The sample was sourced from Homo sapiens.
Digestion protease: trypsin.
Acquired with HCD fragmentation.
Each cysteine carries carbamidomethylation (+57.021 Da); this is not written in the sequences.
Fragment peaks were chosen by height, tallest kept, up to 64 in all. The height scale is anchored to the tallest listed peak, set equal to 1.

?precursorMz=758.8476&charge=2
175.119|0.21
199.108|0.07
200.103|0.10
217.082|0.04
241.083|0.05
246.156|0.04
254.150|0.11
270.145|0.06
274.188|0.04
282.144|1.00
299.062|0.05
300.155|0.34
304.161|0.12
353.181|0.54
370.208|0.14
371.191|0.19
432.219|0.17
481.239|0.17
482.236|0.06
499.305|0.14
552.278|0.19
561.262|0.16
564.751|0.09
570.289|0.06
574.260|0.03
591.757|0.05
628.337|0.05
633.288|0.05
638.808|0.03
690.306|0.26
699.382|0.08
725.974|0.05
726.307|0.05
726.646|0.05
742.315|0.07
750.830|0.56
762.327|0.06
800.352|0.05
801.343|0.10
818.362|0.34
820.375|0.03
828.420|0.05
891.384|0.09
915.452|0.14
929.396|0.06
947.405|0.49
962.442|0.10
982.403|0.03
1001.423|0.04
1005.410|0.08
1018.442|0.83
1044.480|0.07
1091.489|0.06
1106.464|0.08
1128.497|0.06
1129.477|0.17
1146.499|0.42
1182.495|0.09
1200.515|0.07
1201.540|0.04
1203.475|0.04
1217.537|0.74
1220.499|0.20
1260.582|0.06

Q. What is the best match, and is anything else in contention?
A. (ac)-EKAQAEQEEQER (98%)

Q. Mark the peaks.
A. [(282.144, "b2-H2O"), (1018.442, "y8"), (1217.537, "y10"), (353.181, "b3-H2O"), (947.405, "y7"), (1146.499, "y9"), (300.155, "b2"), (818.362, "y6"), (690.306, "y5"), (175.119, "y1"), (552.278, "b5-H2O"), (371.191, "b3"), (481.239, "b4-H2O"), (1129.477, "y9-NH3"), (432.219, "y3"), (561.262, "y4"), (304.161, "y2"), (801.343, "y6-NH3"), (200.103, "int AQ"), (564.751, "y9-H2O++"), (1200.515, "y10-NH3"), (1128.497, "y9-H2O"), (929.396, "y7-H2O"), (570.289, "b5"), (800.352, "y6-H2O"), (1001.423, "y8-NH3")]

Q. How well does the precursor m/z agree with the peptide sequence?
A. Theoretical m/z = 758.8473, thus error = +0.3 ppm.

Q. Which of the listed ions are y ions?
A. y1, y2, y3, y4, y5, y6, y7, y8, y9 and y10.